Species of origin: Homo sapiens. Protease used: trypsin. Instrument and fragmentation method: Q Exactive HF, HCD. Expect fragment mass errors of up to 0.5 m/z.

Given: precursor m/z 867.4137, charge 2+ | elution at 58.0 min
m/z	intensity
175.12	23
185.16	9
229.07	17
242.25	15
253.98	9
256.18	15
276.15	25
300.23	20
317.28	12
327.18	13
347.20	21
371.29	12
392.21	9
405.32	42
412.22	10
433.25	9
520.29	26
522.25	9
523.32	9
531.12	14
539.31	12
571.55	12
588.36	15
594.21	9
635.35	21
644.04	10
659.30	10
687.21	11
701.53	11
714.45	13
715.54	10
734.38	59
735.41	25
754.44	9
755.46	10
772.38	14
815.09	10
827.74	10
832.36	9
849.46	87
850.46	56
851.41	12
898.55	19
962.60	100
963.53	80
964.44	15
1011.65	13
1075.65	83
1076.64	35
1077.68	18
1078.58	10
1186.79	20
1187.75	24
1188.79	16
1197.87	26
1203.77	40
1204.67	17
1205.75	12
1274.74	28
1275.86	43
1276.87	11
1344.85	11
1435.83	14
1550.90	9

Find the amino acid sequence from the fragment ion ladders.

Given a precursor m/z of 867.4137 and a charge of 2+, the neutral mass equals 1732.813 Da.

y series from the C-terminal end, starting value H2O + H+ (19.018):
y1 175.12: +156.10 = R
y3 405.32: +230.20 = a gap consistent with D + D, or E + T, or M + V
y4 520.29: +114.97 = D
y5 635.35: +115.06 = D
y6 734.38: +99.03 = V
y7 849.46: +115.08 = D
y8 962.60: +113.14 = L/I
y9 1075.65: +113.05 = L/I
y10 1203.77: +128.12 = K/Q
y11 1274.74: +70.97 = A
The gap from the last y ion to the whole peptide (MH+) is 459.08, which corresponds to an open gap

b series, read from the N-terminus, beginning at a proton (1.007):
b2 185.16: +184.15 = a gap consistent with A + L/I, or P + S
b3 300.23: +115.07 = D
b? 659.30: +359.07 = an open gap
b? 772.38: +113.08 = L/I

The complement of y 1274.74 lies 159.86 from b 300.23: C(+57.02)

Result: [184.15]DC[Carbamidomethyl]A(K/Q)LLDVDD[230.20]R, incomplete where a mass is shown. I and L are not distinguished.

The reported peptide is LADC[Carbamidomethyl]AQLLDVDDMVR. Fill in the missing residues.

Gap 184.15 -> LA (184.121)
Gap 230.20 -> MV (230.109)
Whole peptide: calculated 1732.812 Da, measured 1732.813.

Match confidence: 99%
Explained peaks:
ion	m/z
y1	175.12
b2	185.16
y2-H2O	256.18
b3	300.23
y3	405.32
y4	520.29
y5	635.35
b6	659.30
y6	734.38
y6 13C	735.41
b7-H2O	754.44
b7-NH3	755.46
b7	772.38
y7	849.46
y7 13C	850.46
y8	962.60
y9	1075.65
y9 13C	1076.64
y10	1203.77
y10 13C	1204.67
y11	1274.74